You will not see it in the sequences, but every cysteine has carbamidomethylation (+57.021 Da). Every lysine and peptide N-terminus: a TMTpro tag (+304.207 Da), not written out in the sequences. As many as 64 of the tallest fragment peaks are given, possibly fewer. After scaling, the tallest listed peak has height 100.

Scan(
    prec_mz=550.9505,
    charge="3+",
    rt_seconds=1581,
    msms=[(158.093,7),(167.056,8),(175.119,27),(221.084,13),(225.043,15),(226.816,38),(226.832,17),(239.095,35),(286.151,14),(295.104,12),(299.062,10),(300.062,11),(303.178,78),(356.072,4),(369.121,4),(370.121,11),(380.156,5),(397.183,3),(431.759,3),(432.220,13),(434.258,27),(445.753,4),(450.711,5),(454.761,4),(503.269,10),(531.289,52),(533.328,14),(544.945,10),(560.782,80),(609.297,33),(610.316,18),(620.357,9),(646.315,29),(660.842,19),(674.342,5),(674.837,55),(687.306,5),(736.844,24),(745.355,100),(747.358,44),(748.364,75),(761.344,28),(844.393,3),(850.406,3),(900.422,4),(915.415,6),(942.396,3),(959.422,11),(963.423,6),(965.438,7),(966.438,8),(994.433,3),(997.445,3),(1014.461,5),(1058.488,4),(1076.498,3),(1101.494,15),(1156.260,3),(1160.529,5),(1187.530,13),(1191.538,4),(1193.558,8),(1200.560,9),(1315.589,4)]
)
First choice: EVSNRDDVEQR
Estimated confidence: near certain
Mods: only the fixed ones
Formula: C60[13C]7H112N20[15N]2O26
Theoretical neutral mass: 1649.8294 Da
Mass error: +0.2 ppm
Share of listed intensity explained: 49%
Cleavages seen: 9 of 10
Neutral mass: 1649.830 Da
Order taken from the database: N4-R5
Fragment assignments: 560.78 = b7++, 303.18 = y2, 674.84 = b9++, 531.29 = y4, 609.30 = y10++, 646.32 = y5, 761.34 = y6, 434.26 = b1, 175.12 = y1, 610.32 = b8++, 1101.49 = y9-NH3, 533.33 = b2, 286.15 = y2-NH3, 432.22 = y3, 503.27 = b6++, 544.95 = prec-H2O+++, 1200.56 = y10-NH3, 620.36 = b3, 158.09 = y1-NH3, 1014.46 = y8-NH3, 450.71 = y7-NH3++, 900.42 = y7-NH3, 445.75 = b5++

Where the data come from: Peptides were generated by digestion with trypsin. Acquisition was done on Orbitrap Fusion Lumos.